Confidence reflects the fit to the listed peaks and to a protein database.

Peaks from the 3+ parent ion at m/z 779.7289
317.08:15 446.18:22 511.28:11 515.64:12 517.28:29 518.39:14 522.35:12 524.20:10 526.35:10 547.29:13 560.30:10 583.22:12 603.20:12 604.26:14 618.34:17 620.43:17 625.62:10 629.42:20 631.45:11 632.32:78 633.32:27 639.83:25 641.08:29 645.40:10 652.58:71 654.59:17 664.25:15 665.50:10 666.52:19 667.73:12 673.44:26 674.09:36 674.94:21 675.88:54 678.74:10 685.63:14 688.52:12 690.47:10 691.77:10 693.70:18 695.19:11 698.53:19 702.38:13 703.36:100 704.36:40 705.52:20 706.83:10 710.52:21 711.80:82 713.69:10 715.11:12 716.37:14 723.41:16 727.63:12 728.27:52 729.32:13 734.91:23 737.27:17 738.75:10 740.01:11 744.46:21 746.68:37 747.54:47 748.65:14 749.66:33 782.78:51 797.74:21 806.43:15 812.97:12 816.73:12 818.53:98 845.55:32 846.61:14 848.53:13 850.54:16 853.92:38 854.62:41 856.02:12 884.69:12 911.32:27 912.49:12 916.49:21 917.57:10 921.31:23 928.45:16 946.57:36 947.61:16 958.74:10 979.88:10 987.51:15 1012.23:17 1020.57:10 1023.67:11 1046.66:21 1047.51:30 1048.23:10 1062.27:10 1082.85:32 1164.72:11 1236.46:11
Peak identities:
- 446.18: y4
- 517.28: y5 +A
- 632.32: y6 +D
- 703.36: y7 +A
- 845.55: y9 +AA
- 916.49: y10 +A
- 987.51: y11 +A
- 1062.27: y22 2+
- 547.29: b10 2+
- 1164.72: b11 +A
- 618.34: b12 2+ +A
- 675.88: b13 2+ +D
- 711.80: b14 2+ +A
- 746.68: b15 2+ +A
- 782.78: b16 2+ +A
- 853.92: b18 2+ +AA
- 946.57: b20 2+ +DA
- 1046.66: b22 2+ +EA
- 633.32: y6 isotope
- 704.36: y7 isotope
- 846.61: y9 isotope
- 917.57: y10 isotope
Match: LTPLVDDPK[Carbamyl]AAADAAAAADAEAAR - 80%
Measured neutral mass: 2336.165 Da

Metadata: Species listed for the study: Triticum aestivum and [Pennisetum] glaucum subsp. monodii. SDS/phenol protein extraction, SDS-PAGE pre-fractionation, in-gel trypsin digestion; 1 µg peptides on EASY-Spray C18 50 cm column, 90 min gradient, nESI-MS/MS on LTQ Orbitrap Elite, top-20 CID data-dependent acquisition; NSAF label-free quantification. Digestion protease: trypsin. Acquisition details: instrument LTQ Orbitrap Elite, fragmentation CID. Fragment m/z values are accurate only to about 0.5.